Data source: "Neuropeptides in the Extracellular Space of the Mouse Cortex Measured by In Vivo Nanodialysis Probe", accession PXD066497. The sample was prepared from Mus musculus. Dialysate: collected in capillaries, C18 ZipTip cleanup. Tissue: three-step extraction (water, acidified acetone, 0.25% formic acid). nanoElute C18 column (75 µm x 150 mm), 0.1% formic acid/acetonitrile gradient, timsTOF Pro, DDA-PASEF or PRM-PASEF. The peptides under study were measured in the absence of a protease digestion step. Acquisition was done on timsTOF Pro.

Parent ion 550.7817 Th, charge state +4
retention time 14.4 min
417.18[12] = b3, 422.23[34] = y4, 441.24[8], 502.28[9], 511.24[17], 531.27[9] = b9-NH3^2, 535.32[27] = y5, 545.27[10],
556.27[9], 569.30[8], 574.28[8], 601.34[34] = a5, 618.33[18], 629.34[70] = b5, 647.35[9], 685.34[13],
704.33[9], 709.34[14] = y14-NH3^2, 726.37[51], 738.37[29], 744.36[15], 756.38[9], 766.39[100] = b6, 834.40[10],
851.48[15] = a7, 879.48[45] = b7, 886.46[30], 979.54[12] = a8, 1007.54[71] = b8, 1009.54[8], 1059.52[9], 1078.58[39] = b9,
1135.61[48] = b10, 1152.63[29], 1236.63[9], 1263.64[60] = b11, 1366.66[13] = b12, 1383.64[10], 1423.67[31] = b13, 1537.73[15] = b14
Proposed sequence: MREIVHIQAGQCGNQIGAKF (confidence 50%); alternatively MREIVHLQAGQCGNQIGAKF (confidence 50%)
The I/L forms fit the peaks equally well.